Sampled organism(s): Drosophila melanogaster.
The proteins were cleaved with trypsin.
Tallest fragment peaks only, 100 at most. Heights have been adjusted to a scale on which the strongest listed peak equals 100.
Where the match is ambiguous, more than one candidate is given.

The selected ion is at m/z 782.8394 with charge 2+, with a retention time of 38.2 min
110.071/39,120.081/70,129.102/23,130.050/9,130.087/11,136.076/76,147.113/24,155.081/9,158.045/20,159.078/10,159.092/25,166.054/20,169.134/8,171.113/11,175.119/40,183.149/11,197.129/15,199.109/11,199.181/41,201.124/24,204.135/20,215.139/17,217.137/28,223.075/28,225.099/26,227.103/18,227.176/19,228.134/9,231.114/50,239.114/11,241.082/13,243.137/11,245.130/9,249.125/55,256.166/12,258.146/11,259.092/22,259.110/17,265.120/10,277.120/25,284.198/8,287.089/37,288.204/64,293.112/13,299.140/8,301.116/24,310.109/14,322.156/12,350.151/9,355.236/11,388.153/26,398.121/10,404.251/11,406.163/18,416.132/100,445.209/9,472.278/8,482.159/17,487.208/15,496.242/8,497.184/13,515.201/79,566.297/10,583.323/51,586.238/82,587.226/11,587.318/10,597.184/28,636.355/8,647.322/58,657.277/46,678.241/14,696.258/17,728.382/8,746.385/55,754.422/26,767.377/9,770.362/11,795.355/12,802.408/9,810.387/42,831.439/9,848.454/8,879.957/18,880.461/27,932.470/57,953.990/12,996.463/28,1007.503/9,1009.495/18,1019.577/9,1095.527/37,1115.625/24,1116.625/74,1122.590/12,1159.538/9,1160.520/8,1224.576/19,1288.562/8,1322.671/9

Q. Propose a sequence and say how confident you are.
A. EFEYWYPM[Oxidation]DLR
How sure: 0.99

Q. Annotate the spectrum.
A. 120.081 F immonium | 136.076 Y immonium | 159.092 W immonium | 175.119 y_1 | 249.125 a_2 | 259.110 b_2-H2O | 277.120 b_2 | 288.204 y_2 | 388.153 b_3-H2O | 406.163 b_3 | 583.323 y_5-CH4SO | 647.322 y_5 | 746.385 y_6-CH4SO | 810.387 y_6 | 932.470 y_7-CH4SO | 996.463 y_7 | 1095.527 y_8-CH4SO | 1159.538 y_8 | 1224.576 y_9-CH4SO | 1288.562 y_9
Probably mixed in: MIQALELDSNLYR (2+), giving 767.377 y_6 | 880.461 y_7 | 1009.495 y_8 | 1122.590 y_9